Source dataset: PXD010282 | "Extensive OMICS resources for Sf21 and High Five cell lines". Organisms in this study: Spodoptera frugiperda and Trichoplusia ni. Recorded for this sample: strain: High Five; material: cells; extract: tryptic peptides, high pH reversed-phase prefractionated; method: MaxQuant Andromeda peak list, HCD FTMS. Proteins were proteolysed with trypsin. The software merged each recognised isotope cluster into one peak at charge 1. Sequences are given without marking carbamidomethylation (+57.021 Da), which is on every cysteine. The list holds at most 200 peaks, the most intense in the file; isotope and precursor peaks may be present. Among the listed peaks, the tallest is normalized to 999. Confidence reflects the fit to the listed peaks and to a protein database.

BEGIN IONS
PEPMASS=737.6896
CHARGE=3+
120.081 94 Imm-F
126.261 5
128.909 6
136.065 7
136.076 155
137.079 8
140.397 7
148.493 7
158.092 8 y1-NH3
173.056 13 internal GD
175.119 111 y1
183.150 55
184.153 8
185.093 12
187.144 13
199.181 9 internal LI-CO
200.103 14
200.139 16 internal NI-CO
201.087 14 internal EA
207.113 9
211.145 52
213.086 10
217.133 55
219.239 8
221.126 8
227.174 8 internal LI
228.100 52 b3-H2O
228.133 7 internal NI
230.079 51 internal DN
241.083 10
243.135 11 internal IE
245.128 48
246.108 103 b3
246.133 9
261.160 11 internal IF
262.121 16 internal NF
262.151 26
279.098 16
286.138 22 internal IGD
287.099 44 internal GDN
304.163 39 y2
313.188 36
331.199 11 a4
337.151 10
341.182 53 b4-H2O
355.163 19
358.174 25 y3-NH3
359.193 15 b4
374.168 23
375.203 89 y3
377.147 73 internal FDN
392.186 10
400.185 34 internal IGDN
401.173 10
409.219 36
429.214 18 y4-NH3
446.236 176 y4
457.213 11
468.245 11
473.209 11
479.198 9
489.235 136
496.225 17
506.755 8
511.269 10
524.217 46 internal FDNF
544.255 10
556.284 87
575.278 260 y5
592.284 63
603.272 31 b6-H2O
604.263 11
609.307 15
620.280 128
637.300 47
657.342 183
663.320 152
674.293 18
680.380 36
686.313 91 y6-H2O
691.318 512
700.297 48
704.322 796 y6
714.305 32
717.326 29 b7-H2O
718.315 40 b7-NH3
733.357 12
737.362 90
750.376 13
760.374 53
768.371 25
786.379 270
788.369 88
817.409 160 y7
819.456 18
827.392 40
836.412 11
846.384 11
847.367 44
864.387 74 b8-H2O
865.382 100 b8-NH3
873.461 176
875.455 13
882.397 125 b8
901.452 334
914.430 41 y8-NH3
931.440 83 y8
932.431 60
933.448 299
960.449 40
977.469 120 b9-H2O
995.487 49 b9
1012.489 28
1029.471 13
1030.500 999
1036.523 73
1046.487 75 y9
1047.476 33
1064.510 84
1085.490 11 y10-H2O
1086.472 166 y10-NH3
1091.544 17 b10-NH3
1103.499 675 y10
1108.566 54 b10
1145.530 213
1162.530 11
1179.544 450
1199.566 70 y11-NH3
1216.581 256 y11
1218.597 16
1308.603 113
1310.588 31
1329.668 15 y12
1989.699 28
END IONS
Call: SGTIFDNFLIGDNIEEAAER (almost certain)
Mods: none
Formula: C96H147N25O35
Theoretical neutral mass: 2210.0491 Da
Matched intensity: 43%
Bond coverage: 14 of 19
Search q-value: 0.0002
From protein: Calreticulin (LOC113502294, A0A7E5WGW4)
Location: 323-342
Taxon: Trichoplusia ni